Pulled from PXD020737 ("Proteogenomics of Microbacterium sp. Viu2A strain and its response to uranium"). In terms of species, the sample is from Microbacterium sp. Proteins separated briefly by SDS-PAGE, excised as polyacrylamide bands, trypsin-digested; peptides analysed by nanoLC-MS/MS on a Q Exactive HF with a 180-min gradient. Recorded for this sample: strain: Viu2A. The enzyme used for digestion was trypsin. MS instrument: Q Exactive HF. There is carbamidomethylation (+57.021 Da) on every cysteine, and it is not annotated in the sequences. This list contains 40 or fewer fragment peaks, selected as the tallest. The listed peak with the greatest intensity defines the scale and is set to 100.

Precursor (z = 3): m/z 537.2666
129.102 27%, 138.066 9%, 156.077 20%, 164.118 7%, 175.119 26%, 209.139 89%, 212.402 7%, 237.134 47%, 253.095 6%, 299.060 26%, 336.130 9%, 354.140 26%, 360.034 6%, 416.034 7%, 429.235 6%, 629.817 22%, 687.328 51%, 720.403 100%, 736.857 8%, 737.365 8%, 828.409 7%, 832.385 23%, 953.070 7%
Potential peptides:
1. HVDAGYEHAREVAR 90%
Modified residues: none | Formula: C68H104N24O22 | Theoretical neutral mass: 1608.7757 Da | Precursor error: +1.4 ppm | Matched intensity: 43% | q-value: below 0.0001 | Protein match: Urocanate hydratase (hutU, A0AAJ6ANV2) | Measured neutral mass: 1608.778 Da
Fragment matches:
mz,ion
175.119,y1
209.139,a2
237.134,b2
629.817,y11(2+)
687.328,y12(2+)